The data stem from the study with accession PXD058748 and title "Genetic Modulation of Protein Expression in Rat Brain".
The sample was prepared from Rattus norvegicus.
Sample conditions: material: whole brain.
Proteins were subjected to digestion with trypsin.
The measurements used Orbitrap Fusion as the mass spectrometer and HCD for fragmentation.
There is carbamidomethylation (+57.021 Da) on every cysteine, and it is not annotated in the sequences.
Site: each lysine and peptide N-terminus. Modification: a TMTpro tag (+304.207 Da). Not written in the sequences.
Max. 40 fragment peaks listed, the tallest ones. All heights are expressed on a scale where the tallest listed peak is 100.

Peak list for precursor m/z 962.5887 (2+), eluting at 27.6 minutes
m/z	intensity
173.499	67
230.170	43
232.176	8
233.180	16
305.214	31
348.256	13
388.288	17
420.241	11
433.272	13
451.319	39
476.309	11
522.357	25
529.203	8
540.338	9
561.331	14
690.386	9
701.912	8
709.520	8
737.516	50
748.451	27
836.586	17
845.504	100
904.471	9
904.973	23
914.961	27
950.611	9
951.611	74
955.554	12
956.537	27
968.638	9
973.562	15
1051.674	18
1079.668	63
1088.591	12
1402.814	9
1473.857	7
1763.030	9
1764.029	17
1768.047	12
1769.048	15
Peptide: KVDQPPEAK
Confidence in the match: very strong
Molecular formula: C68[13C]21H149N15[15N]6O24 | Error: +0.9 ppm | Explained intensity: 60% | Bonds covered: 7 of 8 | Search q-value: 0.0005 | Neutral mass: 1923.163 Da | Residues the ladder does not order: P6-E7
Peak identities: 305.214: cleaved tag; 451.319: y1; 522.357: y2; 540.338: b4(2+); 701.912: b7(2+); 709.520: a1; 737.516: b1; 748.451: y4; 836.586: b2; 845.504: y5; 951.611: b3; 955.554: y6-H2O; 956.537: y6-NH3; 973.562: y6; 1051.674: a4; 1079.668: b4; 1088.591: y7; 1402.814: b7; 1473.857: b8